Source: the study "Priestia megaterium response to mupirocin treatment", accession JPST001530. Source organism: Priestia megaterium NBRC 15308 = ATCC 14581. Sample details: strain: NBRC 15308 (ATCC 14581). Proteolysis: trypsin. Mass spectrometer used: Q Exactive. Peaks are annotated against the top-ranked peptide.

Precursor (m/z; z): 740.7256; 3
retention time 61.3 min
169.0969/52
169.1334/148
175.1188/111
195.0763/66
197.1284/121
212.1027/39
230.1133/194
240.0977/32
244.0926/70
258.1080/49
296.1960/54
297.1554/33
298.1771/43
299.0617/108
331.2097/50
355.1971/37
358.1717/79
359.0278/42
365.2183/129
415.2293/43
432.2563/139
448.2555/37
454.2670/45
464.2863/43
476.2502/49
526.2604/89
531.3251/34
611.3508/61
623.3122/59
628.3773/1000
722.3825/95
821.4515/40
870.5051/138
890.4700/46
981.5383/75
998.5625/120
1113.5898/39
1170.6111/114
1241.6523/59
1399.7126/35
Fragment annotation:
mz,ion
169.10,PA internal
169.13,PV-CO internal
175.12,y_1
197.13,PV internal
212.10,b_2-H2O
230.11,b_2
240.10,QE-H2O internal
244.09,DQ internal
258.11,QE internal
296.20,PVV internal
297.16,QPA internal
298.18,PVT internal
331.21,y_3
355.20,PVTG internal
358.17,b_3
365.22,PAPV internal
415.23,y_4-NH3
432.26,y_4
454.27,PVVSA internal
464.29,PAPVV internal
526.26,b_5
531.33,y_5
611.35,y_6-NH3
623.31,b_6
628.38,y_6
722.38,b_7
821.45,b_8
870.51,y_8
890.47,b_9-H2O
981.54,y_9-NH3
998.56,y_9
1113.59,y_10
1170.61,y_11
1241.65,y_12
1399.71,y_14
Proposed peptides:
#1 TQQPAPVVSAAGDQEIPVTGVR (prob. 99%)
Chemical formula: C95H158N28O33 | Bond coverage: 16 of 21 | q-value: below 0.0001 | Source protein: Dihydrolipoamide acetyltransferase component of pyruvate dehydrogenase complex (BG04_1355, A0A0B6AQP5) | Residues: 177-198 | Taxon: Priestia megaterium | Observed mass: 2219.155 Da | Order not fixed by the main ion series: T1-Q2, P4-A5, S9-A10, E15-I16, G20-V21